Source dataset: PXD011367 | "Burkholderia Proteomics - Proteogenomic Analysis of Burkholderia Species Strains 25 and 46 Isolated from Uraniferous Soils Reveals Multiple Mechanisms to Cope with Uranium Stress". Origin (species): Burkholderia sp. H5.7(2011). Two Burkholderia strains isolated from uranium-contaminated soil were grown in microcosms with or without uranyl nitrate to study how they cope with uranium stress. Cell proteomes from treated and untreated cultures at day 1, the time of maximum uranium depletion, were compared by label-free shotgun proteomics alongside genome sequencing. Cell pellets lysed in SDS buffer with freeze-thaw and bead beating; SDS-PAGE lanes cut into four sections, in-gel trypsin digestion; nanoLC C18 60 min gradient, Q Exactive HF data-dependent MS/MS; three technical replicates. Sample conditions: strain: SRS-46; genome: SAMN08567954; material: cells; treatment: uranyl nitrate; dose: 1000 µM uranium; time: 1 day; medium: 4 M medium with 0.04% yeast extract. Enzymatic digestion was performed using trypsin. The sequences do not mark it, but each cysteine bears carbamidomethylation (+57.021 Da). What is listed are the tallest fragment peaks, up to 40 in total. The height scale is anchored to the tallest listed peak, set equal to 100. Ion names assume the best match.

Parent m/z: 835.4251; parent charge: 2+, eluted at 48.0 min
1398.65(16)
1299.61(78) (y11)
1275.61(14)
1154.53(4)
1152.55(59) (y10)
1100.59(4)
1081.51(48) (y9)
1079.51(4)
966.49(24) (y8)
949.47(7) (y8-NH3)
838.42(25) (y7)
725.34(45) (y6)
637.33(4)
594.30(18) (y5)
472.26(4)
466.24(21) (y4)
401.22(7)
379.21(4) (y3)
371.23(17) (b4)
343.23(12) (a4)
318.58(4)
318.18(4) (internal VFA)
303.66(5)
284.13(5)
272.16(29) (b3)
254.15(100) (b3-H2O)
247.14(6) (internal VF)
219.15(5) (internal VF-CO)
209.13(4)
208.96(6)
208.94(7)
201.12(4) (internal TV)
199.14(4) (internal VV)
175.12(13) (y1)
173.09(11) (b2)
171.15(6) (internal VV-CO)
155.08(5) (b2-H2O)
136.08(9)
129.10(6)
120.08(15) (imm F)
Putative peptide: ATVVFADQLMQSGFR
Posterior probability: 0.99
Monoisotopic mass: 1668.8294 Da; Precursor mass error: +3.8 ppm; Cleavages seen: 12 of 14; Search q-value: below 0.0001; Neutral mass: 1668.836 Da; Stretches of unproven order: A1-T2, G13-F14